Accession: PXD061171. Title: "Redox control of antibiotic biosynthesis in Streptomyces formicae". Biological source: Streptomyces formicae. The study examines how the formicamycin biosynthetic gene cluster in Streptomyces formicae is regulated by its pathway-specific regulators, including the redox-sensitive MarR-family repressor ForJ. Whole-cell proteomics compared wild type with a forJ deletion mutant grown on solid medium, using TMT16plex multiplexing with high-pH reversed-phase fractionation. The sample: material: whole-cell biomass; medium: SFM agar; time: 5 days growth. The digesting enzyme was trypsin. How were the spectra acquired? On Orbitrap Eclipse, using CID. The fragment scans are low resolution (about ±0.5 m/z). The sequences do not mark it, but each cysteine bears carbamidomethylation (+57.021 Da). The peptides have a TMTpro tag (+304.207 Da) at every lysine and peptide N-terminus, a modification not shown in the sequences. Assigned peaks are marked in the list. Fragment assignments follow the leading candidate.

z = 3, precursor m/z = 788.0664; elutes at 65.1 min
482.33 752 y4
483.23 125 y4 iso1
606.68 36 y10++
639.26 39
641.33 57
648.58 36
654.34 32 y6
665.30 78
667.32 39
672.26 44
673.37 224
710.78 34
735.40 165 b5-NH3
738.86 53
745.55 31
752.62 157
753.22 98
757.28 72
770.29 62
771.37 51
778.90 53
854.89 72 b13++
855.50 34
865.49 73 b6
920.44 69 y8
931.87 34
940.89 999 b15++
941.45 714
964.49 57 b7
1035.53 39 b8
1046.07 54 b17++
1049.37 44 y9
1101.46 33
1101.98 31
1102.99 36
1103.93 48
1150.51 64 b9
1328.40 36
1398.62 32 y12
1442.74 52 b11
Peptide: TSTTGLVADYEHEGDPLPR [99%]
Molecular formula: C96[13C]7H161N25[15N]2O36
Calculated monoisotopic mass: 2361.1773 Da
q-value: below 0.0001
From protein: ASCH domain-containing protein (KY5_5084, A0A291QER9)
Species: Streptomyces formicae
Observed mass: 2361.177 Da
Residues whose order the peaks leave open: T1-L6, H12-E13, G14-D15, P16-L17, P18-R19